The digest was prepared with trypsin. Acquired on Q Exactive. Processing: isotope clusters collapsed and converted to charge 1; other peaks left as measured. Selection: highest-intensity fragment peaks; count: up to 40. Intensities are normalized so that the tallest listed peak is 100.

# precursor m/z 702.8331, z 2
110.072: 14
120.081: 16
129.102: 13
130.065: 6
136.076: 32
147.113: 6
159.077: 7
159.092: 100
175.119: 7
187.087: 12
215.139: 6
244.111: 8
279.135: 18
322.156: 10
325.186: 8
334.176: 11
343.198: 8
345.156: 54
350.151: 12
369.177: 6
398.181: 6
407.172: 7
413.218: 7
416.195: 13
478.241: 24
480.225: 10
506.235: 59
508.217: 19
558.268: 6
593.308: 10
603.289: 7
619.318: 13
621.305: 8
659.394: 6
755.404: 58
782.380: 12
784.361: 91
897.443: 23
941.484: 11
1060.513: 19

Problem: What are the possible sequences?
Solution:
- TGWYLPEAAHPY, very strong, 99%

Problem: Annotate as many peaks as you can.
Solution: imm W at 159.092; y(7) at 784.361; int(PEAAH) at 506.235; b(3) at 345.156; imm Y at 136.076; y(8) at 897.443; y(9) at 1060.513; b(4) at 508.217; y(2) at 279.135; imm H at 110.072; y(3) at 416.195; int(WY) at 350.151; a(4) at 480.225; int(WY-CO) at 322.156; a(5) at 593.308; int(GW) at 244.111; b(5) at 621.305; int(GWY) at 407.172; b(2) at 159.077; b(5)-H2O at 603.289; int(PEAA) at 369.177; y(5) at 558.268; y(3)-H2O at 398.181

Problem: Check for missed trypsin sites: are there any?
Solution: No site was missed.

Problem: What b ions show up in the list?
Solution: b2, b3, b4 and b5.

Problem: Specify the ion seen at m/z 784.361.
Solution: Peak at m/z 784.361, assigned y(7): the last 7 residues (PEAAHPY), charge 1+.